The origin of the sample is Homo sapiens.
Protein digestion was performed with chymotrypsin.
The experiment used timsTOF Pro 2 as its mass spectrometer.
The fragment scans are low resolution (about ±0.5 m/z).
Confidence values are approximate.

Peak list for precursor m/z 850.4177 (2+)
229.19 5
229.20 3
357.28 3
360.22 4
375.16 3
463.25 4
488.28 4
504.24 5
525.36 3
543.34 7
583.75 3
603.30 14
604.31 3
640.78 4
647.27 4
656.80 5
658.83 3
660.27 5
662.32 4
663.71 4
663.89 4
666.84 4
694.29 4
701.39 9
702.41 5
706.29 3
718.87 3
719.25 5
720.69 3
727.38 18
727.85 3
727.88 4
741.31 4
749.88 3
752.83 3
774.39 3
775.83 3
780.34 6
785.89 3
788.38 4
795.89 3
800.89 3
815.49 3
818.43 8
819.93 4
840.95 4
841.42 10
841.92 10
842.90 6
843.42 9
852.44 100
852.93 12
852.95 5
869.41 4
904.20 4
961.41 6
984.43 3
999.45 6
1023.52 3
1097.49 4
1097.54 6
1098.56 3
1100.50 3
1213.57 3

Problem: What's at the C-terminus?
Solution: L/I, leucine or isoleucine.

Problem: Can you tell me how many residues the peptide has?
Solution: Its length is 16 residues.

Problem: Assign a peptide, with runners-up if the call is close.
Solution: VM[Oxidation]IQDGPQNTGADKPL [very high]

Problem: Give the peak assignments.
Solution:
727.38 y(14)^2+
603.30 b(5)
841.42 precursor-H2O^2+
701.39 y(7)
543.34 y(5)
1097.54 y(11)
999.45 b(9)
660.27 b(6)
702.41 y(7) 13C
360.22 b(3)
488.28 b(4)
1098.56 y(11) 13C
1100.50 b(10)
357.28 y(3)
525.36 y(5)-H2O
800.89 y(15)^2+
1023.52 y(10)-NH3
815.49 y(8)
604.31 b(5) 13C

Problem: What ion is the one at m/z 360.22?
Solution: The identity of the m/z 360.22 peak is b(3): the first 3 residues (VMI), charge 1+.

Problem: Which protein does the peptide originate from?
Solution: Far upstream element-binding protein 1 (FUBP1, Q96AE4), residues 220 to 235.

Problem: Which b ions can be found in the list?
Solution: b3, b4, b5, b6, b9 and b10.